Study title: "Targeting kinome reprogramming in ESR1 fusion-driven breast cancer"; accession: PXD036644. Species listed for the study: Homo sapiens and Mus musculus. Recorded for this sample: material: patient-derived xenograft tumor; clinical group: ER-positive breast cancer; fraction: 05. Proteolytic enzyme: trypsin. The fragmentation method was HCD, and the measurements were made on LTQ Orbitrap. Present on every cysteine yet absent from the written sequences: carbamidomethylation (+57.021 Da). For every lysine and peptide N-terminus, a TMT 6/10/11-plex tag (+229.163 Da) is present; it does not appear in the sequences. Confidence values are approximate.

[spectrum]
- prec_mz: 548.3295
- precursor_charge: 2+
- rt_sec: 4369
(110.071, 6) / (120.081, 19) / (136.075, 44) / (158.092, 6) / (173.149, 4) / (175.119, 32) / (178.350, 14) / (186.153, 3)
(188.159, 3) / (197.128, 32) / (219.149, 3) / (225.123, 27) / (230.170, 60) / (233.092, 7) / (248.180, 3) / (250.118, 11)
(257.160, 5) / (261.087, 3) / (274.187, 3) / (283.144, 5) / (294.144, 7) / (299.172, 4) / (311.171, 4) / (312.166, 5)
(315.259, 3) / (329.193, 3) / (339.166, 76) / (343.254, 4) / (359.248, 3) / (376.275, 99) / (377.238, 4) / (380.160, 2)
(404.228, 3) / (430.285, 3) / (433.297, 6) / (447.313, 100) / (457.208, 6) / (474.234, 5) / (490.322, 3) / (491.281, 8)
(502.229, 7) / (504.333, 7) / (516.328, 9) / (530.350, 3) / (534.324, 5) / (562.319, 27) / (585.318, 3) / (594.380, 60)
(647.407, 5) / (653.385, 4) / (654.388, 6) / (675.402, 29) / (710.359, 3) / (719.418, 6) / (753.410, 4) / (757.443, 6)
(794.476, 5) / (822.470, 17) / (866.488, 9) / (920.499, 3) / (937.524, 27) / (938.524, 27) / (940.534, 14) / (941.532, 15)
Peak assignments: y1 +R 175.119, y2 +V 274.187, y6 719.418, b1 +F 377.238, b2 +N 491.281, b3 +A 562.319, b4 +L 675.402, b5 +F 822.470, y1-NH3 158.092, y2-NH3 257.160, y3-NH3 404.228, y4-H2O 516.328, a3 534.324, a4 647.407, a5 794.476, imm(F) 120.081, cleaved tag 230.170
Putative peptide: FNALFVR - confident
Mods: only the fixed ones; Monoisotopic mass: 1094.6440 Da; Error: +0.4 ppm; Backbone bonds with an ion: 6 of 6